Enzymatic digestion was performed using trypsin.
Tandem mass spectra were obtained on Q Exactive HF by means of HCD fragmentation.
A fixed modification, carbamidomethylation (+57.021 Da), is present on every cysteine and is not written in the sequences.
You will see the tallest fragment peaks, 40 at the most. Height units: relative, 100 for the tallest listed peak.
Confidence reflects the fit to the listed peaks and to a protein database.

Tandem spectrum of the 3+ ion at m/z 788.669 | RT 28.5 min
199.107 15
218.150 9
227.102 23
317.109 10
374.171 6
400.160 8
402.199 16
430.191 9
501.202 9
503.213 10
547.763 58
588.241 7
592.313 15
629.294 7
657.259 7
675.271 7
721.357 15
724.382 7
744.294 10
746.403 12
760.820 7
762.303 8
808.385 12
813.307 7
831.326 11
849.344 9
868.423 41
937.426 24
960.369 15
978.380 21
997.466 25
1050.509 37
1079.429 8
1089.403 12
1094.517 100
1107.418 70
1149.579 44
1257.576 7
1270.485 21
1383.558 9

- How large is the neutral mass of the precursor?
  Result 2362.985 Da; calc: (m/z − 1.00728) × 3.

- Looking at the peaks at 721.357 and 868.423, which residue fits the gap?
  The gap equals 147.066 and corresponds to phenylalanine (F), which has a residue mass of 147.068.

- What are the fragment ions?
  218.150 is y2, 592.313 is y5, 721.357 is y6, 868.423 is y7, 997.466 is y8, 1094.517 is y9, 547.763 is y9++, 1257.576 is y10, 629.294 is y10++, 400.160 is b3, 588.241 is b5, 675.271 is b6, 762.303 is b7, 849.344 is b8, 978.380 is b9, 1107.418 is b10, 1270.485 is b11, 657.259 is b6-H2O, 744.294 is b7-H2O, 831.326 is b8-H2O, 960.369 is b9-H2O, 1089.403 is b10-H2O, 1079.429 is a10, 199.107 is int PE-CO, 227.102 is int PE, 374.171 is int PEF, 503.213 is int PEFE

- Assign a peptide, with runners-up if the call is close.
  #1 FDHTSSSSEEYPEFECTLAK, confident

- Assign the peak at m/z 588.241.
  The peak at m/z 588.241 belongs to b5, i.e. the first 5 residues (FDHTS), charge 1+.

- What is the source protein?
  MACPF domain-containing protein (pdam_00016279, A0A3M6TAY1, Pocillopora damicornis), residues 346 to 365 (other genes whose proteins hold it: 1).

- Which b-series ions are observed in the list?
  b3, b5, b6, b7, b8, b9, b10 and b11.

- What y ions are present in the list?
  y2, y5, y6, y7, y8, y9 and y10.